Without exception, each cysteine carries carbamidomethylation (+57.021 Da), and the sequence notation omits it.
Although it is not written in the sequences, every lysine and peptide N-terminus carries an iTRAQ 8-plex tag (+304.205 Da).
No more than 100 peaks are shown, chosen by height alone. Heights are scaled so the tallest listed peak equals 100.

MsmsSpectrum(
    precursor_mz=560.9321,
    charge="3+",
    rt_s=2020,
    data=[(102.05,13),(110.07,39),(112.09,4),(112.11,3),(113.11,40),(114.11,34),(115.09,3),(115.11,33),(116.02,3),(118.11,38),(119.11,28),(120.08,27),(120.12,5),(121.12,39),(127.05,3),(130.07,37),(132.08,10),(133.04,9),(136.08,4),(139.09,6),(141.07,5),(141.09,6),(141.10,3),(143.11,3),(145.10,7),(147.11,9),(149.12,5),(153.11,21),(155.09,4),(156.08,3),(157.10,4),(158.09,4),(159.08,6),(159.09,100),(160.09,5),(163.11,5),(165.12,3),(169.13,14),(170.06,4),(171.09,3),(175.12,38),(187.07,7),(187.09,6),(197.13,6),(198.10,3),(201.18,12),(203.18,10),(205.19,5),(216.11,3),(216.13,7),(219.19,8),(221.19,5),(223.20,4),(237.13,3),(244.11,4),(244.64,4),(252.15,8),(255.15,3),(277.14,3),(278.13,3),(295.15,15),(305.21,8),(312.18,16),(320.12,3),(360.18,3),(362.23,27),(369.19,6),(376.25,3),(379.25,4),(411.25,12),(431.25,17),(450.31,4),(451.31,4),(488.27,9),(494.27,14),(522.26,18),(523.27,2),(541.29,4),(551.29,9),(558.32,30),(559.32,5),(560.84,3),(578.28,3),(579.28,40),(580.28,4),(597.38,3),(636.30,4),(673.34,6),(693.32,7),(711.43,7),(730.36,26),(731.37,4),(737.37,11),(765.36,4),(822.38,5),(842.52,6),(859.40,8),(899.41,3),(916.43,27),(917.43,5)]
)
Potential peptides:
  GCGWGEGDFVHR, probability 0.99
Formula: C66[13C]7H105N22[15N]O21S | Precursor error: -2.2 ppm | Intensity explained: 65% | Bond coverage: 11 of 11 | Protein's organism: Capra hircus | Order taken from the database: none
Ion assignments:
- 175.12: y1
- 312.18: y2
- 411.25: y3
- 558.32: y4
- 673.34: y5
- 730.36: y6
- 859.40: y7
- 916.43: y8
- 362.23: b1
- 522.26: b2
- 579.28: b3
- 765.36: b4
- 822.38: b5
- 158.09: y1-NH3
- 295.15: y2-NH3
- 541.29: y4-NH3
- 899.41: y8-NH3
- 494.27: a2
- 551.29: a3
- 737.37: a4
- 237.13: internal VH
- 244.11: internal GW
- 320.12: internal GDF
- 102.05: imm E
- 110.07: imm H
- 112.09: imm R-NH3
- 133.04: imm C(cam)
- 159.09: imm W
- 113.11: tag reporter
- 114.11: tag reporter
- 115.11: tag reporter
- 118.11: tag reporter
- 119.11: tag reporter
- 120.12: tag reporter
- 121.12: tag reporter
- 160.09: imm W isotope
- 559.32: y4 isotope
- 580.28: b3 isotope
- 731.37: y6 isotope
- 917.43: y8 isotope

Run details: The sample analysed here came from Capra hircus. The sample: strain: Anhui white goat; material: ovary; itraq mix: prepubertal and pubertal ovaries. The protease used was trypsin. MS/MS acquired on Q Exactive HF.